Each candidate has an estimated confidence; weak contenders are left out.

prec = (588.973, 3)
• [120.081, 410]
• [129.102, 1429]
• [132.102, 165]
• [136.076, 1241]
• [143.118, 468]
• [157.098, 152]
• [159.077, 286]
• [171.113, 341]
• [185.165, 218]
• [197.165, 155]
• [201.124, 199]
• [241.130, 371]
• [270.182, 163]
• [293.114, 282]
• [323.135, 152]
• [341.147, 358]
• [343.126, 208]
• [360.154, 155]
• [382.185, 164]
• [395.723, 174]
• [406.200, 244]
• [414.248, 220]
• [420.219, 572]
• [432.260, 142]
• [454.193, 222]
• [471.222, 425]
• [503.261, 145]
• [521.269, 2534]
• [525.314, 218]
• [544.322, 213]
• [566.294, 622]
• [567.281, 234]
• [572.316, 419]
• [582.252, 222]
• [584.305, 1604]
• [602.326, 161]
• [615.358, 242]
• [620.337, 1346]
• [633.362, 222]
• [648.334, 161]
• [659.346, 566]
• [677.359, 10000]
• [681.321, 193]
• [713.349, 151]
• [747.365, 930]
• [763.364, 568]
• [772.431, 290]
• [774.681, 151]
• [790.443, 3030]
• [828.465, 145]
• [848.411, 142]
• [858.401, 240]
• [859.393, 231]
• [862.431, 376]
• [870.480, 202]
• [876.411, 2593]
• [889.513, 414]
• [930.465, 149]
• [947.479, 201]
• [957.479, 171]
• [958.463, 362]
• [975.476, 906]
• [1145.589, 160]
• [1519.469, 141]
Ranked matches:
* (ac)-ADNKLYEVLGVTRSAS | 0.99
Modified residues: acetylation on the N-terminus | Formula: C76H125N21O27 | Monoisotopic mass: 1763.9054 Da | Share of listed intensity explained: 83% | Cleavages seen: 10 of 15 | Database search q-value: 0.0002 | Source protein: DnaJ homolog subfamily A member 2-like (LOC113501015, A0A7E5WAV9) | Organism: Trichoplusia ni | Neutral mass: 1763.897 Da | Residues whose order the peaks leave open: A1-N3, R13-S16
Peak labels: {"y4": 420.219, "y5": 521.269, "y6": 620.337, "y7": 677.359, "y8": 790.443, "y8++": 395.723, "y9": 889.513, "b3": 343.126, "b4": 471.222, "b5": 584.305, "b6": 747.365, "b7": 876.411, "b8": 975.476, "b10": 1145.589, "y2-H2O": 159.077, "y5-H2O": 503.261, "y6-H2O": 602.326, "y7-H2O": 659.346, "y8-H2O": 772.431, "b4-NH3": 454.193, "b5-H2O": 566.294, "b5-NH3": 567.281, "b7-H2O": 858.401, "b7-NH3": 859.393, "a7": 848.411, "a8": 947.479, "internal-GV-CO": 129.102, "internal-LG-CO": 143.118, "internal-GV": 157.098, "internal-LG": 171.113, "internal-VT": 201.124, "internal-VLG": 270.182, "internal-YE": 293.114, "internal-LYE": 406.200, "internal-GVTR": 414.248, "imm. Y": 136.076}

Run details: Sampled organism(s): Trichoplusia ni. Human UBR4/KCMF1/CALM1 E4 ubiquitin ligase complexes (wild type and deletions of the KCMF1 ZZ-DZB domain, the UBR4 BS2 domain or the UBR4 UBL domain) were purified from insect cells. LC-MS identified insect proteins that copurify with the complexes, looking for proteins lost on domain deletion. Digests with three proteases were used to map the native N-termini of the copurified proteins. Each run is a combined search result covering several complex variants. Sample details: strain: High Five cells; material: purified recombinant human UBR4/KCMF1/CALM1 complex with copurified insect proteins; extract: HisTrap affinity and size-exclusion purification. Proteolysis: Asp-N. The mass spectrometer used was Orbitrap Exploris 480, with HCD as the fragmentation method.